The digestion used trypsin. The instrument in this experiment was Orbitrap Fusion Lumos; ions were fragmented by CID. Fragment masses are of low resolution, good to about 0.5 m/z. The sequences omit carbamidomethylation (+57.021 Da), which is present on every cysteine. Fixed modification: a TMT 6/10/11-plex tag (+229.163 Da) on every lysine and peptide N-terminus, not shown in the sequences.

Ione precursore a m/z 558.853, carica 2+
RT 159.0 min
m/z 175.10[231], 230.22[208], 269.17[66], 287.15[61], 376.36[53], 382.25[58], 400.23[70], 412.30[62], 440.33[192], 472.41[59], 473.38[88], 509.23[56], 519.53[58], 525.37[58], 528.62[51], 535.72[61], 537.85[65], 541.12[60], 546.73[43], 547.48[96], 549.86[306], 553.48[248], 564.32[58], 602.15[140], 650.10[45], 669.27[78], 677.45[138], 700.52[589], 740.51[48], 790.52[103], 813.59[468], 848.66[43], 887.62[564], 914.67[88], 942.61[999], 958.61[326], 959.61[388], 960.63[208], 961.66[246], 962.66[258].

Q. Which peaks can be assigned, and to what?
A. 175.10 (y1), 564.32 (y4), 677.45 (y5), 790.52 (y6), 440.33 (b2), 553.48 (b3), 700.52 (b4), 813.59 (b5), 942.61 (b6), 287.15 (y2-NH3), 400.23 (y3-NH3), 412.30 (a2), 525.37 (a3), 914.67 (a6), 549.86 (precursor-H2O(2+))

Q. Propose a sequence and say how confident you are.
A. PLLFLER
Assignment confidence: 99%

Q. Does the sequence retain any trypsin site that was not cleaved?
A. Zero missed sites.

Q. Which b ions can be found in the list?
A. b2, b3, b4, b5 and b6.